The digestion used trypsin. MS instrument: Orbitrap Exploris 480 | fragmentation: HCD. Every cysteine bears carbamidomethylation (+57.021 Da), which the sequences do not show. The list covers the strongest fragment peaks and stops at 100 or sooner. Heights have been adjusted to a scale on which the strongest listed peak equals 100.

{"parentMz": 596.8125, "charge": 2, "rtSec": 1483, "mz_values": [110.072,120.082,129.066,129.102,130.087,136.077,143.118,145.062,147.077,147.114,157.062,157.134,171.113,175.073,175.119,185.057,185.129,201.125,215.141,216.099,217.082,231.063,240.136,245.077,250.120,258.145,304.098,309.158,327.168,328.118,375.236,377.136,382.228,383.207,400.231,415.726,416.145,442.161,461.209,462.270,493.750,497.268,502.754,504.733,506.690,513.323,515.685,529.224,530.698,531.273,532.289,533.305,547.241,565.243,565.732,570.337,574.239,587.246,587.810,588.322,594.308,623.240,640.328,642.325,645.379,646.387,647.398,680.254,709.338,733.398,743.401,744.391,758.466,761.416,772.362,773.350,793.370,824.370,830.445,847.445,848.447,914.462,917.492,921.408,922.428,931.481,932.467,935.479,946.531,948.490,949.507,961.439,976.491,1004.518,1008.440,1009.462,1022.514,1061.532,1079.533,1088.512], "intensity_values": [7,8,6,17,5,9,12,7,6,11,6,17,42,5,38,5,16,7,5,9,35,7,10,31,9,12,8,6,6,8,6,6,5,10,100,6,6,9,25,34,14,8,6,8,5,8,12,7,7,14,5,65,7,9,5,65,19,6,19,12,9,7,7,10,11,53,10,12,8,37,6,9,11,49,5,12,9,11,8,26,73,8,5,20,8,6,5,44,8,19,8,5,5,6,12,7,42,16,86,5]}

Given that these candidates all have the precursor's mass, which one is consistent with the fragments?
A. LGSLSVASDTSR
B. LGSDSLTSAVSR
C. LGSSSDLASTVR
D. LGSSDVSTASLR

LGSSSDLASTVR (C).

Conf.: confident
Interpreted peaks: [(1079.53, "y11"), (848.45, "y8"), (533.31, "y5"), (646.39, "y6"), (761.42, "y7"), (935.48, "y9"), (171.11, "b2"), (1022.51, "y10"), (175.12, "y1"), (462.27, "y4"), (587.81, "parent-H2O 2+"), (157.13, "internal-LA-CO"), (1061.53, "y11-H2O"), (185.13, "internal-LA"), (258.15, "b3"), (143.12, "a2"), (240.14, "b3-H2O"), (744.39, "y7-NH3"), (830.45, "y8-H2O"), (547.24, "b6"), (201.13, "internal-TV"), (529.22, "b6-H2O"), (145.06, "internal-GS"), (327.17, "b4-H2O"), (157.06, "internal-SS-H2O"), (375.24, "y3"), (415.73, "y8-H2O 2+"), (502.75, "y10-H2O 2+"), (147.08, "internal-SS-CO"), (743.40, "y7-H2O"), (175.07, "internal-SS")]